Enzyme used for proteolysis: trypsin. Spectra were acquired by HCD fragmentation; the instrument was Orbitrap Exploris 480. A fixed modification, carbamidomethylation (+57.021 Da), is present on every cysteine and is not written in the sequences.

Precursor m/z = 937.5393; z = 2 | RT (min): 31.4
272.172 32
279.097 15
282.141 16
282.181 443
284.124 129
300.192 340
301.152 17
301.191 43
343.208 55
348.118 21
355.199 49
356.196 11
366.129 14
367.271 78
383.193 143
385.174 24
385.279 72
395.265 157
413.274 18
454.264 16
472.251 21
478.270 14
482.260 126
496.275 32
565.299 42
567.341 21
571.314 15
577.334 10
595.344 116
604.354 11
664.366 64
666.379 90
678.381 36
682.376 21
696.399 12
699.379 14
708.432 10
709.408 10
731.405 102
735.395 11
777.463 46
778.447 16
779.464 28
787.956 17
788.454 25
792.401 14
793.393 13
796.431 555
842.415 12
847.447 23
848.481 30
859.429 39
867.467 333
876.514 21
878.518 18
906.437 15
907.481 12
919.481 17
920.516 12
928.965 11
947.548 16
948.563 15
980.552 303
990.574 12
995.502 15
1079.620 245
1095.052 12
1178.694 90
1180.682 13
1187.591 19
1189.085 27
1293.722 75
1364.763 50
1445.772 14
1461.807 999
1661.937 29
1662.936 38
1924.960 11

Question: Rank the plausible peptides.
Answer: LVSIPADVVLAPQVEAPR (confidence 99%)

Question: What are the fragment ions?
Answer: y2 at 272.172, b3-H2O at 282.181, int. PAD at 284.124, b3 at 300.192, y3 at 343.208, int. PADV at 383.193, a4 at 385.279, b4-H2O at 395.265, b4 at 413.274, y4 at 472.251, int. PADVV at 482.260, y5 at 571.314, int. PADVVL at 595.344, b7-H2O at 678.381, b7 at 696.399, y6 at 699.379, y14(2+) at 731.405, y15(2+) at 787.956, y15(2+) M+1 at 788.454, y7 at 796.431, y8 at 867.467, b9-H2O at 876.514, y9 at 980.552, y10 at 1079.620, y11 at 1178.694, y12 at 1293.722, y13 at 1364.763, y14 at 1461.807

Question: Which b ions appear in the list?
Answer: b3, b4 and b7.

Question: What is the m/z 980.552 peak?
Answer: The peak at m/z 980.552 is the ion y9, which here means the last 9 residues (LAPQVEAPR), charge 1+.

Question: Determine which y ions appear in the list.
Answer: y2, y3, y4, y5, y6, y7, y8, y9, y10, y11, y12, y13, y14 and y15.